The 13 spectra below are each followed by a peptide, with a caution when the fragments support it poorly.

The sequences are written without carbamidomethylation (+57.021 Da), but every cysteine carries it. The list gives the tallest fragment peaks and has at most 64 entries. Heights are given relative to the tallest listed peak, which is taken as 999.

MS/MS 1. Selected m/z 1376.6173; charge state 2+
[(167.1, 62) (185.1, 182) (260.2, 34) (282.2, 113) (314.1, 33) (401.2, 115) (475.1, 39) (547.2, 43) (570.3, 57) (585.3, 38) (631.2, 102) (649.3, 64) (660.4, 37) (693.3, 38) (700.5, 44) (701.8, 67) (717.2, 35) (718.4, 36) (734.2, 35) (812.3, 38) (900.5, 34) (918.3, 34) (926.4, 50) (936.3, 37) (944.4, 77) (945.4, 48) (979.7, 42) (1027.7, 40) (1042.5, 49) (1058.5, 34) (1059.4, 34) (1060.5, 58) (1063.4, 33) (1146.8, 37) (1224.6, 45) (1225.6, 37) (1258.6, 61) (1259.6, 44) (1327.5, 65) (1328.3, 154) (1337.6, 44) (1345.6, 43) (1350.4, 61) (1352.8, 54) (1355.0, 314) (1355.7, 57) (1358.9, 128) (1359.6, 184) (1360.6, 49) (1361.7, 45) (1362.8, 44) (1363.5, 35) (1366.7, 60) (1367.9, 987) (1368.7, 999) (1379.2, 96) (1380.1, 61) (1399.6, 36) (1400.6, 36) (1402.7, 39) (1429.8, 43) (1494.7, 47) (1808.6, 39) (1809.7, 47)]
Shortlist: no reliable match

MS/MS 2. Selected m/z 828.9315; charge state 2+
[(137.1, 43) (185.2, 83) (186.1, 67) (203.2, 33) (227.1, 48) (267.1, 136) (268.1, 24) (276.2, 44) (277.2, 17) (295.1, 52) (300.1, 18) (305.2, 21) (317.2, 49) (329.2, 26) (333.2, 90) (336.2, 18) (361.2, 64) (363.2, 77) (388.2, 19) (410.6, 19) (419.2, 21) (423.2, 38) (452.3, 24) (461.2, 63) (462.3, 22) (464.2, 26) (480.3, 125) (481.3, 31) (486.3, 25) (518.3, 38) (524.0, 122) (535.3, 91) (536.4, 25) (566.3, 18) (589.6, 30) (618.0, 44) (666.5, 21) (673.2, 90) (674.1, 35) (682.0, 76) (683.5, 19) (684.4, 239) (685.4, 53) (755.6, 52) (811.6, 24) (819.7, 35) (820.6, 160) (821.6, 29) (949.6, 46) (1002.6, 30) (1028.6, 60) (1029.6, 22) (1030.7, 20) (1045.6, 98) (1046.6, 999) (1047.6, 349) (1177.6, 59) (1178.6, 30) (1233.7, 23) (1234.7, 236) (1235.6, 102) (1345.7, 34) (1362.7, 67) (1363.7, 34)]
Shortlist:
1. FFQGMPEK[+8.0142]PTTTVR[+10.0083]	99%
Formula: C62[13C]12H115N13[15N]6O21S
Mass error: +1.5 ppm
Taxon: Homo sapiens
Matched peaks: 185.2 (y1), 267.1 (a2 or y2-17), 295.1 (b2), 423.2 (b3), 452.3 (a4), 480.3 (b4), 481.3 (b4 isotope), 486.3 (y4), 524.0 (y9^2), 589.6 (y10^2), 618.0 (y11^2), 666.5 (y6-18), 682.0 (y12^2), 684.4 (y6), 685.4 (y6 isotope), 755.6 (y13^2), 820.6 (y7), 821.6 (y7 isotope), 949.6 (y8), 1028.6 (y9-18), 1046.6 (y9), 1047.6 (y9 isotope), 1177.6 (y10), 1178.6 (y10 isotope), 1234.7 (y11), 1235.6 (y11 isotope), 1362.7 (y12), 1363.7 (y12 isotope)

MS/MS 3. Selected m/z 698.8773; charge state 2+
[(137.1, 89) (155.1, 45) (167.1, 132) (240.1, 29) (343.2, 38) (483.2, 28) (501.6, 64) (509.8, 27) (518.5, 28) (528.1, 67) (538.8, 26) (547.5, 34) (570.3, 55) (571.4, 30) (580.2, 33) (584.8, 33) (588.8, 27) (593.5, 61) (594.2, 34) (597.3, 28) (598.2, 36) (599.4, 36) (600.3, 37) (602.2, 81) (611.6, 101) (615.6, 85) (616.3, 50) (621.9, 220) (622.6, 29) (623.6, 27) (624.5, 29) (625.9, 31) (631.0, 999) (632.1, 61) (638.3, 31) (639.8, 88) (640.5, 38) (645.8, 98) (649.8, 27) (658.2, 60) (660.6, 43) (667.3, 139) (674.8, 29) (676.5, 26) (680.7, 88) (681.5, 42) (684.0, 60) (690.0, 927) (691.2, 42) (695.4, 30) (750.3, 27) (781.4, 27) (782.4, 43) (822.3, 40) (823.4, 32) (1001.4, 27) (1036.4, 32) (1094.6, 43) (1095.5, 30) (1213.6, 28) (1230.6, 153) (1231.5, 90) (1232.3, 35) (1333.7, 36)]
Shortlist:
1. R[+10.0083]PAGGR[+10.0083]PSPSAMGK[+8.0142]	99%
Formula: C38[13C]18H97N11[15N]10O17S
Mass error: +0.1 ppm
Taxon: Homo sapiens
Matched peaks: 137.1 (y1-18), 155.1 (y1), 343.2 (y3), 580.2 (y6-18), 597.3 (b6-18), 615.6 (b6 or y13^2), 621.9 (b13^2), 667.3 (y7-18), 690.0 (precursor-18^2), 695.4 (b7-17), 781.4 (b8-18), 1036.4 (b11-18), 1213.6 (y13-17), 1230.6 (y13), 1231.5 (y13 isotope)

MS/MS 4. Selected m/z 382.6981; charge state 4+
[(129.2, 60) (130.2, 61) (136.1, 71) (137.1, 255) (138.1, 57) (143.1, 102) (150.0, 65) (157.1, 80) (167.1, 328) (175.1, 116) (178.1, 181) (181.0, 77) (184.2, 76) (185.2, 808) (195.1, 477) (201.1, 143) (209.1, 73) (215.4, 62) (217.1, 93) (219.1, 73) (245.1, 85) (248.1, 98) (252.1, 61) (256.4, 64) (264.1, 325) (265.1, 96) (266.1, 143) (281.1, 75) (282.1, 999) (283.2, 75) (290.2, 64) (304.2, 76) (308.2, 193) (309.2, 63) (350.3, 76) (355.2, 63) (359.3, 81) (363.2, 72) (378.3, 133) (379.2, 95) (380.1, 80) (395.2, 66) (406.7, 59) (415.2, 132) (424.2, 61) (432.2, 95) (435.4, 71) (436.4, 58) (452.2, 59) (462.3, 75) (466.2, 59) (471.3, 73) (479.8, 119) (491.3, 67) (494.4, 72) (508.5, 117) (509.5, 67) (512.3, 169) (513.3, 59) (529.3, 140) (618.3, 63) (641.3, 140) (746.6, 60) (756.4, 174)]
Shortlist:
1. LGHAEQK[+8.0142]DEMVPR[+10.0083]	99%
Formula: C51[13C]12H104N14[15N]6O21S
Mass error: +0.2 ppm
Taxon: Homo sapiens
Matched peaks: 143.1 (a2), 167.1 (y1-18), 185.2 (y1), 264.1 (y2-18), 282.1 (y2), 308.2 (b3), 512.3 (y4), 513.3 (y4 isotope), 618.3 (b6-18), 641.3 (y5), 756.4 (y6)

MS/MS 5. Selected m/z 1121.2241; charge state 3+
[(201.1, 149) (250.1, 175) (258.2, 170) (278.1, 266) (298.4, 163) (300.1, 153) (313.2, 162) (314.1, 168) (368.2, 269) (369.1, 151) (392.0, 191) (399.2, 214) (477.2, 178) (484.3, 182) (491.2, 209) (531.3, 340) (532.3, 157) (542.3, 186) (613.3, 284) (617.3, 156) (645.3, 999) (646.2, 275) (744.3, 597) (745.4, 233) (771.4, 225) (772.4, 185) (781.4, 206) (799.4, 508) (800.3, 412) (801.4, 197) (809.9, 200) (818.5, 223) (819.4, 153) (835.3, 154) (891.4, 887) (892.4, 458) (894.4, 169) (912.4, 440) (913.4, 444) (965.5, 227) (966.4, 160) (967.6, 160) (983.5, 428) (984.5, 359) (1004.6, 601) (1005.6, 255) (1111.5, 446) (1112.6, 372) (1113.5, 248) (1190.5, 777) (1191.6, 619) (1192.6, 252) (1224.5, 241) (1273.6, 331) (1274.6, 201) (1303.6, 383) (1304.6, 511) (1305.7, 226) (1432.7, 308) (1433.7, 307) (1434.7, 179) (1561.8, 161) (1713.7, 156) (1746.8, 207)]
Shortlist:
1. K[+8.0142]SEMESVLAQLDNYGQQELADLFVNYNVK[+8.0142]	99%
Formula: C135[13C]12H229N33[15N]4O50S
Mass error: -0.4 ppm
Taxon: Homo sapiens
Matched peaks: 368.2 (y3), 484.3 (b4), 531.3 (y4), 532.3 (y4 isotope), 613.3 (b5), 645.3 (y5), 646.2 (y5 isotope), 744.3 (y6), 745.4 (y6 isotope), 781.4 (b7-18), 799.4 (b7), 891.4 (y7), 892.4 (y7 isotope), 894.4 (b8-18), 912.4 (b8), 965.5 (b17^2 or b9-18), 983.5 (b9), 1004.6 (y8), 1005.6 (y8 isotope), 1111.5 (b10), 1112.6 (b10 isotope), 1190.5 (y10), 1191.6 (y10 isotope), 1224.5 (b11), 1303.6 (y11), 1432.7 (y12), 1433.7 (y12 isotope)

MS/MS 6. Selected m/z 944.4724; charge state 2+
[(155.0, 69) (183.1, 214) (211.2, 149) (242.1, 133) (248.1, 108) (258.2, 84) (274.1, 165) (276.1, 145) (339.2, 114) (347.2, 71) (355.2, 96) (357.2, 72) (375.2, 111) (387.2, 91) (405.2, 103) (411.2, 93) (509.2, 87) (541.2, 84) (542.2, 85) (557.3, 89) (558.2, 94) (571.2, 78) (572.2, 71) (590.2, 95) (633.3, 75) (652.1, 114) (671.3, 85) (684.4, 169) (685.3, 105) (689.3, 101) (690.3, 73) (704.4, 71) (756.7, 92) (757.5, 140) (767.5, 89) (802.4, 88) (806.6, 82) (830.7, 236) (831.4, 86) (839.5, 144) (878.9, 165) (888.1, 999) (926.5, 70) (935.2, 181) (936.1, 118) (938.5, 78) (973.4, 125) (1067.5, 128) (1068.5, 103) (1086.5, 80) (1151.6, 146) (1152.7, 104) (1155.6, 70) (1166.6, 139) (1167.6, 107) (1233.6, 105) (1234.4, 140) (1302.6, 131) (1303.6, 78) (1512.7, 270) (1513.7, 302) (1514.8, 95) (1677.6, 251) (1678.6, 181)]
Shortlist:
1. IPPSEMFLSETDK[+8.0142]YSK[+8.0142]	99%
Formula: C72[13C]12H130N14[15N]4O28S
Mass error: -0.2 ppm
Taxon: Homo sapiens
Matched peaks: 155.0 (y1), 183.1 (a2), 211.2 (b2), 242.1 (y2), 387.2 (y3-18), 405.2 (y3), 541.2 (y4), 757.5 (y6), 802.4 (b7), 839.5 (y14^2), 888.1 (y15^2), 973.4 (y8), 1086.5 (y9), 1233.6 (y10), 1677.6 (y14), 1678.6 (y14 isotope)

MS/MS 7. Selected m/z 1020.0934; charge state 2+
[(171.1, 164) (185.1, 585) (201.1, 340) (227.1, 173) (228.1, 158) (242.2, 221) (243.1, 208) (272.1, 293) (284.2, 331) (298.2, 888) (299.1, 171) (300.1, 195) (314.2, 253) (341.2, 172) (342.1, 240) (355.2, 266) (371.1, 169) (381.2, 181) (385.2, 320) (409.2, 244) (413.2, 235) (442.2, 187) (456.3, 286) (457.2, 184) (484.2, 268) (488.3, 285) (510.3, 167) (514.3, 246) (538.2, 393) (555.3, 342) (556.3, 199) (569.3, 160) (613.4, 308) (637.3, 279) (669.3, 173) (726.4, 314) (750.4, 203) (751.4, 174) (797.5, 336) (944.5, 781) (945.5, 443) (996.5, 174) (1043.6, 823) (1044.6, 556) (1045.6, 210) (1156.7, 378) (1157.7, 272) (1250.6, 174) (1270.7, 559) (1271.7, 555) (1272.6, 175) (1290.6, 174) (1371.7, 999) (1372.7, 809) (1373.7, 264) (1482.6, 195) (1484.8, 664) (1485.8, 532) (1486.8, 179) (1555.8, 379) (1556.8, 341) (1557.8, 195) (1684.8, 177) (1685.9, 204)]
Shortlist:
1. LAVAEALTNLVFALVTDLR[+10.0083]	99%
Formula: C87[13C]6H157N19[15N]4O27
Mass error: +1.0 ppm
Taxon: Homo sapiens
Matched peaks: 185.1 (y1 or b2), 284.2 (b3), 298.2 (y2), 355.2 (b4), 413.2 (y3), 456.3 (a5), 484.2 (b5), 514.3 (y4), 555.3 (b6), 613.4 (y5), 726.4 (y6), 797.5 (y7), 944.5 (y8), 945.5 (y8 isotope), 996.5 (b10), 1043.6 (y9), 1044.6 (y9 isotope), 1156.7 (y10), 1157.7 (y10 isotope), 1270.7 (y11), 1271.7 (y11 isotope), 1371.7 (y12), 1372.7 (y12 isotope), 1484.8 (y13), 1485.8 (y13 isotope), 1555.8 (y14), 1556.8 (y14 isotope), 1684.8 (y15), 1685.9 (y15 isotope)

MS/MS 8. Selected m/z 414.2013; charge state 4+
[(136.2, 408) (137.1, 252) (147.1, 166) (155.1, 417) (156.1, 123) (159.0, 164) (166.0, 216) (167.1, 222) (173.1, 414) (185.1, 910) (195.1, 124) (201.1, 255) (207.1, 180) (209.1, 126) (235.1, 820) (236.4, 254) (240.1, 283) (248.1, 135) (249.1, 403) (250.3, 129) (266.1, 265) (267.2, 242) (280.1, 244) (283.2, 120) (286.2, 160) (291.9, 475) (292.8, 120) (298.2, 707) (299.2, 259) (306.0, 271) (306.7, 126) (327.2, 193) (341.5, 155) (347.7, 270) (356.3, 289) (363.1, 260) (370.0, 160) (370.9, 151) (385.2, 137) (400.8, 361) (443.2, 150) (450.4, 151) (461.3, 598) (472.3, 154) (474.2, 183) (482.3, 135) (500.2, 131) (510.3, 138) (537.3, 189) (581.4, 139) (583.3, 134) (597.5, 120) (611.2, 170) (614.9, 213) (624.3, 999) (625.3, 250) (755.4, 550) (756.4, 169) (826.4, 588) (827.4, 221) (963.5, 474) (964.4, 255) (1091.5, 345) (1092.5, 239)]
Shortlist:
1. AEQPHQHAMYYLR[+10.0083]	99%
Formula: C67[13C]6H106N18[15N]4O20S
Mass error: +0.2 ppm
Taxon: Homo sapiens
Matched peaks: 136.2 (imm(Y)), 173.1 (a2), 185.1 (y1), 201.1 (b2), 298.2 (y2), 443.2 (y3-18), 450.4 (b8^2), 461.3 (y3), 482.3 (y7^2), 597.5 (b10^2), 614.9 (y9^2), 624.3 (y4), 625.3 (y4 isotope), 755.4 (y5), 756.4 (y5 isotope), 826.4 (y6), 827.4 (y6 isotope), 963.5 (y7), 964.4 (y7 isotope), 1091.5 (y8), 1092.5 (y8 isotope)

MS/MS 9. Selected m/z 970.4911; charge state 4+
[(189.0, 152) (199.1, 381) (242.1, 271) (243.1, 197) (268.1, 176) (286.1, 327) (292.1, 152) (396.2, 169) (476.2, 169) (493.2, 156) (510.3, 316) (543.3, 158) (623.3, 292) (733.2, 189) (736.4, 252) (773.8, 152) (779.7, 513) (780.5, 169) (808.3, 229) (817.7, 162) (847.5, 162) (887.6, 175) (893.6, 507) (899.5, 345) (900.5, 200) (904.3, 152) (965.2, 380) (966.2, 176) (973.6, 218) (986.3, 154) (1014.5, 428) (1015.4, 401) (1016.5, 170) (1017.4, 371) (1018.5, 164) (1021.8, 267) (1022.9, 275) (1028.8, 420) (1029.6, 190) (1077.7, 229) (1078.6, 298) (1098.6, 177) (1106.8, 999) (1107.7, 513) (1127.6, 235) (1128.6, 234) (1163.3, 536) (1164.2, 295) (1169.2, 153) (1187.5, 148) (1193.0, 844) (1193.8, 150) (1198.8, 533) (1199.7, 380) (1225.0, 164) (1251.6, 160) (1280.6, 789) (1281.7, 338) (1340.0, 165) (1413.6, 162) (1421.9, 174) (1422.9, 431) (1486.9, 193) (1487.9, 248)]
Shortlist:
1. DTSPGSAYQEGGGLYALGLIHANHGGDIIDYLLNQLK[+8.0142]	99%
Formula: C166[13C]6H264N44[15N]2O56
Mass error: -0.3 ppm
Taxon: Homo sapiens
Matched peaks: 189.0 (a2), 199.1 (b2-18 or y3^2), 268.1 (y2), 286.1 (b3-18), 396.2 (y3), 493.2 (y4-17), 510.3 (y4), 623.3 (y5), 736.4 (y6), 899.5 (y7), 900.5 (y7 isotope), 1014.5 (y8), 1021.8 (y18^2), 1106.8 (y20^2), 1127.6 (y9), 1163.3 (y21^2), 1198.8 (y22^2), 1225.0 (b25-18^2), 1280.6 (y23^2), 1486.9 (y28^2)

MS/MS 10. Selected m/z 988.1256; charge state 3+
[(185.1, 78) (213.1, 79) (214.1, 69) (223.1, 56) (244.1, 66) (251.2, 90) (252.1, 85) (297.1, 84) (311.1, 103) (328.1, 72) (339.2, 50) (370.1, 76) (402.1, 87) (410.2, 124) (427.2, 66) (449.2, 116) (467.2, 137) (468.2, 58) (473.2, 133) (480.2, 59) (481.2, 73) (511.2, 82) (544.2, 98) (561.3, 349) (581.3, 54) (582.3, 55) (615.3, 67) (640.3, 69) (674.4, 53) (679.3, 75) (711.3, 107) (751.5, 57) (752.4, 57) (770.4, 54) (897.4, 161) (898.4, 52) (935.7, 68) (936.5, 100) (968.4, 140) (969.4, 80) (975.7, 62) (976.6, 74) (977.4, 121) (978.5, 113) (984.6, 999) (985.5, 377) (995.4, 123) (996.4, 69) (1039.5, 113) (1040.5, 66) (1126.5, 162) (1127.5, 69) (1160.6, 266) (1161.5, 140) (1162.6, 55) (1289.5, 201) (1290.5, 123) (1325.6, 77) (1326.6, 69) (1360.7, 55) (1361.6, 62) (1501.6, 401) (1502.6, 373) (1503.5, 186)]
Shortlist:
1. QAQVATGGGPGAPPGSQPDYSAAWAEYYR[+10.0083]	99%
Formula: C125[13C]6H186N32[15N]4O43
Mass error: -0.3 ppm
Taxon: Homo sapiens
Matched peaks: 185.1 (y1), 311.1 (b3-17), 328.1 (b3), 410.2 (b4-17), 427.2 (b4), 449.2 (y6^2), 480.2 (b5-18), 481.2 (b5-17), 511.2 (y3), 581.3 (b6-18), 582.3 (b6-17), 640.3 (y4), 711.3 (y5), 751.5 (y12^2), 770.4 (b9), 897.4 (y6), 898.4 (y6 isotope), 968.4 (y7), 969.4 (y7 isotope), 977.4 (b12-18), 984.6 (y17^2), 995.4 (b12), 996.4 (b12 isotope), 1039.5 (y8), 1040.5 (y8 isotope), 1126.5 (y9), 1127.5 (y9 isotope), 1289.5 (y10), 1290.5 (y10 isotope), 1501.6 (y12), 1502.6 (y12 isotope)

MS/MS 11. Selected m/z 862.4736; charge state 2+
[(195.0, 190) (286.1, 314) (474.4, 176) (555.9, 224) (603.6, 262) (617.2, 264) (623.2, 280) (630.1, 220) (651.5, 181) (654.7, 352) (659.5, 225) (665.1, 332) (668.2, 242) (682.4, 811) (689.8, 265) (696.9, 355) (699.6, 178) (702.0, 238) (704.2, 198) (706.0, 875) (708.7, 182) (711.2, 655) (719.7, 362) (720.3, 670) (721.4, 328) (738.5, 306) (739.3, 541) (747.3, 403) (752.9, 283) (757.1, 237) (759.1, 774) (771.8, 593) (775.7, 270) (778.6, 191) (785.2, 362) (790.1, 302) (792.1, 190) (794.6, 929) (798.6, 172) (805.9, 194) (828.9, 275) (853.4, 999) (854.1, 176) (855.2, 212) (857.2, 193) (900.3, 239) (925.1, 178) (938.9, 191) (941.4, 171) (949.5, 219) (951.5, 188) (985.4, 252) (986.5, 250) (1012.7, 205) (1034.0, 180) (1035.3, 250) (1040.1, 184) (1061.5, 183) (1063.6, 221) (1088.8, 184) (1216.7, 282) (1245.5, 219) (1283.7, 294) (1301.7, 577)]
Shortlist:
1. R[+10.0083]GHIK[+8.0142]EPLGTHGHMK[+8.0142]	99%
Formula: C55[13C]18H120N18[15N]8O19S
Mass error: +0.9 ppm
Taxon: Homo sapiens
Matched peaks: 286.1 (y2), 474.4 (b4), 617.2 (y5), 651.5 (b12^2), 682.4 (y12^2), 739.3 (b6), 853.4 (precursor-18^2), 949.5 (b8), 985.4 (y9), 1283.7 (b12-18), 1301.7 (b12)

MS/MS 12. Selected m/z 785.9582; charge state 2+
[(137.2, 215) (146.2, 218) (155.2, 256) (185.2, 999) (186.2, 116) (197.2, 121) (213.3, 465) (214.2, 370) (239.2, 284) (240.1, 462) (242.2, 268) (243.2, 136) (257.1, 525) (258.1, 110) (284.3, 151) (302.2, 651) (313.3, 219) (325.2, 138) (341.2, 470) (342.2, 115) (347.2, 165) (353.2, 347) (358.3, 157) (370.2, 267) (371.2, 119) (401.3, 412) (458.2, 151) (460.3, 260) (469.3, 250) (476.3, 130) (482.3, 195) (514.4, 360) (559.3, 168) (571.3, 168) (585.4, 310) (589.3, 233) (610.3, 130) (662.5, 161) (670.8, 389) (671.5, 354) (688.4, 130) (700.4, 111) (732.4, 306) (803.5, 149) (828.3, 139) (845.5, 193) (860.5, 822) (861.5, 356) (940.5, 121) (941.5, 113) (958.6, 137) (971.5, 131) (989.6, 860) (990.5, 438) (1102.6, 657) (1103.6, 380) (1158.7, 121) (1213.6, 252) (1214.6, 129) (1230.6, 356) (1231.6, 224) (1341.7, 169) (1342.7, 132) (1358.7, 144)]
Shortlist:
1. VIQQLEGAFALVFK[+8.0142]	99%
Formula: C69[13C]6H119N15[15N]2O19
Mass error: +0.5 ppm
Matched peaks: 137.2 (y1-18), 155.2 (y1), 185.2 (a2), 213.3 (b2), 302.2 (y2), 313.3 (a3), 341.2 (b3), 401.3 (y3), 469.3 (b4), 514.4 (y4), 585.4 (y5), 732.4 (y6), 803.5 (y7), 860.5 (y8), 861.5 (y8 isotope), 958.6 (a9), 971.5 (y9-18), 989.6 (y9), 990.5 (y9 isotope), 1102.6 (y10), 1103.6 (y10 isotope), 1230.6 (y11), 1231.6 (y11 isotope), 1341.7 (y12-17), 1342.7 (y12-17 isotope), 1358.7 (y12)

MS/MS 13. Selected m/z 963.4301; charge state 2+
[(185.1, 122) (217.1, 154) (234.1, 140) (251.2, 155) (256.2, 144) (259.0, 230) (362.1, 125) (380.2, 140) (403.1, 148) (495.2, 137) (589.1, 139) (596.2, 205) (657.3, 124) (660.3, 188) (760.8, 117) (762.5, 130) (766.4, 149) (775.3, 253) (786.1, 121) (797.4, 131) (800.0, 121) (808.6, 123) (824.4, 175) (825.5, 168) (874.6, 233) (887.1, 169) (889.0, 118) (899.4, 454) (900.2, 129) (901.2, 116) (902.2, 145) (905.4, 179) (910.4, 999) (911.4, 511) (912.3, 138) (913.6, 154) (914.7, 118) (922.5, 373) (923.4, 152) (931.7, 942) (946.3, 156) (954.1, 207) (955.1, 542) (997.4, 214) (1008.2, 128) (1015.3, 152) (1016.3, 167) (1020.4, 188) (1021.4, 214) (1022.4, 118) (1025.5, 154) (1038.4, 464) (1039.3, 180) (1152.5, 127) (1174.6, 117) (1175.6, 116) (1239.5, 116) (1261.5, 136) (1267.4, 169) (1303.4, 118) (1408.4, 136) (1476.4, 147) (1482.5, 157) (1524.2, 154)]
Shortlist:
1. NK[+8.0142]EDQYDHLDAADM[+15.9949]TK[+8.0142]	99%
Formula: C66[13C]12H120N18[15N]4O32S
Mass error: +0.7 ppm
Taxon: Homo sapiens
Matched peaks: 234.1 (b2-17), 251.2 (b2), 256.2 (y2), 362.1 (b3-18), 380.2 (b3), 403.1 (y3), 495.2 (b4), 589.1 (y5), 660.3 (y6), 762.5 (b13^2), 775.3 (y7), 786.1 (b6), 1020.4 (b8-18), 1021.4 (b8-17), 1022.4 (b8-17 isotope), 1025.5 (y9), 1038.4 (b8), 1039.3 (b8 isotope), 1303.4 (y11)

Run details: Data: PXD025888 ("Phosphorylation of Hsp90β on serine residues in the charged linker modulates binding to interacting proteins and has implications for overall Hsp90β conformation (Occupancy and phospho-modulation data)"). Source species: Homo sapiens. The spectra were recorded on Orbitrap Fusion. Fragment m/z values are accurate only to about 0.5.